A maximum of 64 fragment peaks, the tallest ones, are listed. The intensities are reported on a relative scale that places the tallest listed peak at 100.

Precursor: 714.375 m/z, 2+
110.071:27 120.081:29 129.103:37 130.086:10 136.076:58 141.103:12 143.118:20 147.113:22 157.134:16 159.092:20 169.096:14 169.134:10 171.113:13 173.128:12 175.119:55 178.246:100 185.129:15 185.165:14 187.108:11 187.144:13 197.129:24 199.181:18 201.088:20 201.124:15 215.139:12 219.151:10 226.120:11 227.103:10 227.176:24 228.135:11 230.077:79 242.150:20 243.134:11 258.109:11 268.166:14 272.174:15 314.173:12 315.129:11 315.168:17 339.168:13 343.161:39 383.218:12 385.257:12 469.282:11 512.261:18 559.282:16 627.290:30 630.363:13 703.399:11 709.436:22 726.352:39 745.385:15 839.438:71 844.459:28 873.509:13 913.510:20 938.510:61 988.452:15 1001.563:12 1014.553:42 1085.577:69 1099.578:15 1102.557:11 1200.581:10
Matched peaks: 175.12 y1 +R | 383.22 y3 +AH | 512.26 y4 +E | 627.29 y5 +D | 726.35 y6 +V | 839.44 y7 +L | 938.51 y8 +V | 1085.58 y9 +F | 230.08 b2 +DN | 343.16 b3 +I | 315.17 a3 | 110.07 Imm-H | 120.08 Imm-F
Suggested sequence: DNIFVLVDEAHR
ID confidence: probable, 90%
PTMs: none
Molecular formula: C63H98N18O20
Explained intensity: 37%
Backbone bonds with an ion: 9 of 11
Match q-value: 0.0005
Precursor neutral mass: 1426.735 Da
Order taken from the database: D1-N2, A10-H11

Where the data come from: The sample comes from Moorella thermoacetica ATCC 39073. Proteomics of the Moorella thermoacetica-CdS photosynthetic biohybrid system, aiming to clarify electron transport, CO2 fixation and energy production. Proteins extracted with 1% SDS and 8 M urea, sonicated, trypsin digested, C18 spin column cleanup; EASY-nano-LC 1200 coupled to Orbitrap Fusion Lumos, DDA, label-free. Experimental condition: strain: ATCC 39073. Digestion was done with trypsin. Instrument: Orbitrap Fusion Lumos, HCD.